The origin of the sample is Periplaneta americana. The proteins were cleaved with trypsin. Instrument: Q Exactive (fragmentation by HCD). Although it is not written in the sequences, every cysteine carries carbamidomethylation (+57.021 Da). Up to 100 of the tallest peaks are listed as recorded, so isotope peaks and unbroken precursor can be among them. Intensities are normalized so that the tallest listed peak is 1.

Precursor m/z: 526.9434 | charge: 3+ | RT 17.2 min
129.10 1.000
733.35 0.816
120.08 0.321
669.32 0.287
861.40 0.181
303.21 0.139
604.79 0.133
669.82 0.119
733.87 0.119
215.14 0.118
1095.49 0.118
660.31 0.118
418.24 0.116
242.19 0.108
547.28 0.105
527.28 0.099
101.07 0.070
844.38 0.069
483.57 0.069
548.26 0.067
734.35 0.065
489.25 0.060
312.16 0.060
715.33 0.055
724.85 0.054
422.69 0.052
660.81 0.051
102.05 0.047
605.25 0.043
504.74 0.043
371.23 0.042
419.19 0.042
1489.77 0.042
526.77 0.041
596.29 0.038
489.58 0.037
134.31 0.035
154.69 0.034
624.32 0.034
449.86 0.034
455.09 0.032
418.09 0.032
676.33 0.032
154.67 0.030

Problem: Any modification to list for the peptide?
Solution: No, there is none to report.

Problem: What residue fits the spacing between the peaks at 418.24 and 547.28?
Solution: The match is glutamate (E): gap 129.04, residue mass 129.04.

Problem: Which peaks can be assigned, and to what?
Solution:
y2 +RK 303.21
y3 +D 418.24
y4 +E 547.28
y5 +E 676.33
y6 +G 733.35
y7 +Q 861.40
y8²⁺ +F 504.74
y9 +S 1095.49
y9²⁺ 548.26
y10²⁺ +L 604.79
y11²⁺ +E 669.32
y12³⁺ +K 489.25
b2 +IK 242.19
b3 +E 371.23
y1-H2O 129.10
y6-H2O 715.33
y7-NH3 844.38
y7-NH3²⁺ 422.69
y10-NH3²⁺ 596.29
y11-H2O²⁺ 660.31
y12-NH3²⁺ 724.85
Q immonium 101.07
E immonium 102.05
F immonium 120.08
y11-H2O²⁺ M+1 660.81
y11²⁺ M+1 669.82

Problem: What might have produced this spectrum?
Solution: IKELSFQGEEDRK, secure